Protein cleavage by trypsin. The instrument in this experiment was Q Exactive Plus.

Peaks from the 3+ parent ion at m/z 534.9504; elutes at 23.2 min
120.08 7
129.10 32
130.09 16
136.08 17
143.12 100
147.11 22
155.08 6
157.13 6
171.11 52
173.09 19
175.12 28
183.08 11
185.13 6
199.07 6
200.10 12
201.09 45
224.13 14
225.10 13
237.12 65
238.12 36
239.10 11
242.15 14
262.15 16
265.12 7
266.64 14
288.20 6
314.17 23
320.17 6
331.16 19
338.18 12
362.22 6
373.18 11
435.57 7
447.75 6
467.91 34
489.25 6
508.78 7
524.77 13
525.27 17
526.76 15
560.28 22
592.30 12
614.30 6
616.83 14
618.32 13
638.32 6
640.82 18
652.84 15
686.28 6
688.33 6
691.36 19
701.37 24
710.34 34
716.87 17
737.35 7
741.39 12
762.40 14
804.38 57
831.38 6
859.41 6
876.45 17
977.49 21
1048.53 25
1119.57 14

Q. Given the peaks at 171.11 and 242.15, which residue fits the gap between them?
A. Subtraction gives 71.04, which matches the residue mass of alanine (A) (71.04).

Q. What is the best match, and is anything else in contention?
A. AVAELAATNAGTEKEK (prob. 0.99)

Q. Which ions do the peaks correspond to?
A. 143.12: a2, 171.11: b2, 129.10: y1-H2O, 1048.53: y10, 314.17: int(AEL), 147.11: y1, 560.28: y11++, 977.49: y9, 691.36: y6, 716.87: y14++, 525.27: y10++ isotope, 876.45: y8, 130.09: y1-NH3, 616.83: y12++, 762.40: y7, 1119.57: y11, 242.15: b3, 524.77: y10++, 859.41: y8-NH3, 489.25: y9++

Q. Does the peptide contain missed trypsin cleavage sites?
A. 1 skipped, after K14.

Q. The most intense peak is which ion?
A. At m/z 143.12: a2, corresponding to the first 2 residues (AV), charge 1+, minus CO.

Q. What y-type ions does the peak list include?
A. y1, y6, y7, y8, y9, y10, y11, y12 and y14.

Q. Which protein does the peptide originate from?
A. Transmembrane protein (TGGT1_289380, S7UQS3), residues 751 to 766.